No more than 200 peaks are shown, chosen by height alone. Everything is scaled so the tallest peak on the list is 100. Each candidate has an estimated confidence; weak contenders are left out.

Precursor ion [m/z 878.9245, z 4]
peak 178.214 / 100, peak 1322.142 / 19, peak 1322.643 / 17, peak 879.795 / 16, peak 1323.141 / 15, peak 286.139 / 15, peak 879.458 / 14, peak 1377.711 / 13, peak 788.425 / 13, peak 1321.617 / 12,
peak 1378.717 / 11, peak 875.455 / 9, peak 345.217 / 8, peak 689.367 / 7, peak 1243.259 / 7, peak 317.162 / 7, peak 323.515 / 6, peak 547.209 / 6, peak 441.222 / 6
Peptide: DGLLENQTPEFFQDVC(+57.02)K(+114.04)PK(+114.04)YSGTLNLDR [less likely, 30%]
Measured neutral mass: 3511.669 Da
Peak annotations:
m/z 286.139: b3
m/z 689.367: y11++
m/z 788.425: y7
m/z 875.455: y8
m/z 1377.711: y11
m/z 1378.717: y11 13C

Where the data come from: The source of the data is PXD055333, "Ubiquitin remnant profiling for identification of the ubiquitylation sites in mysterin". Taxonomy: Homo sapiens. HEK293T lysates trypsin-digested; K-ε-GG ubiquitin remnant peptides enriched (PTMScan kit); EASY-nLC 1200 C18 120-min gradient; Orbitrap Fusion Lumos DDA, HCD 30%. Sample details: strain: HEK293T; material: cells; genotype: mysterin wild type overexpression; extract: K-ε-GG ubiquitin remnant peptide enrichment. The protease used was trypsin. Acquisition: HCD on Orbitrap Fusion Lumos.